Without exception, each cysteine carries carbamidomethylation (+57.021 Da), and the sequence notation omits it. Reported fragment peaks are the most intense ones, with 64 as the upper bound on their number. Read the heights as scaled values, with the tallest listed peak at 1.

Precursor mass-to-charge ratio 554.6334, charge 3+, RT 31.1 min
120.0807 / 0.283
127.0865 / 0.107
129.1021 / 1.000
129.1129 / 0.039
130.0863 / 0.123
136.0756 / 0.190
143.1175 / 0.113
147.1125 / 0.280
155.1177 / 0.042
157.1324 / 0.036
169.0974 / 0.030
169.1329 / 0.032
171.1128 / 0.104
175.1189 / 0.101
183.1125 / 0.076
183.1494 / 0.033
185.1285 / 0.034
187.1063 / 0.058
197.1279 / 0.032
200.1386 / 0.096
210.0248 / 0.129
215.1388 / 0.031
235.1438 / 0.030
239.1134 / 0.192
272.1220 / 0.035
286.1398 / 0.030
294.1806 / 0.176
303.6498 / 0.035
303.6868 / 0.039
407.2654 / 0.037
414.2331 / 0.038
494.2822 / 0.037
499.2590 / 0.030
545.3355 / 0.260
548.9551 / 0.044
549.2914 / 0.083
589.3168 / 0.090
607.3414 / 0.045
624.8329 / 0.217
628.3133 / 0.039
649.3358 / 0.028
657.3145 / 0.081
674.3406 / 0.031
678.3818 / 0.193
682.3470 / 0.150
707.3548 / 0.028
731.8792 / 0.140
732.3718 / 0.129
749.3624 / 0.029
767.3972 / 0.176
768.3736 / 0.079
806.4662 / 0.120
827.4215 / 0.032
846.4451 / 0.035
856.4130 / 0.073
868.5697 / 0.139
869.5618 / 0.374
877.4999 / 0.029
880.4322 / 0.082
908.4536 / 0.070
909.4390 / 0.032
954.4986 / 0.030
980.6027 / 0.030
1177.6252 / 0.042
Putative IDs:
#1 KAVDAGDQAKAAELFK (near certain)
Chemical formula: C73H120N20O24 | Theoretical neutral mass: 1660.8784 Da | Error: -0.0 ppm | Intensity explained: 57% | Bonds covered: 13 of 15 | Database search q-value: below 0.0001 | Neutral mass: 1660.878 Da
Annotated peaks:
Imm-F	120.0807
y1-H2O	129.1021
y1-NH3	130.0863
y1	147.1125
b2-NH3	183.1125
b2	200.1386
int. AAE	272.1220
int. AVD	286.1398
y2	294.1806
y3	407.2654
b4	414.2331
y9-H2O++	494.2822
parent-NH3+++	548.9551
parent-NH3+++ isotope	549.2914
y11++	589.3168
y5	607.3414
y12++	624.8329
b13++	628.3133
b7	657.3145
y6	678.3818
y13++	682.3470
y14++	731.8792
y15++	767.3972
y7	806.4662
b9	856.4130
y8	877.4999
y11	1177.6252

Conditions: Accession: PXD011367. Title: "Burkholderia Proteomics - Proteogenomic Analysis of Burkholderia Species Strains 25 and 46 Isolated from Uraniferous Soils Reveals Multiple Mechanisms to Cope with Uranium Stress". This sample is of Burkholderia sp. H5.7(2011) origin. Sample conditions: strain: SRS-46; genome: SAMN08567954; material: cells; treatment: uranyl nitrate; dose: 1000 µM uranium; time: 1 day; medium: 4 M medium with 0.04% yeast extract. Proteolysis: trypsin. The data come from Q Exactive.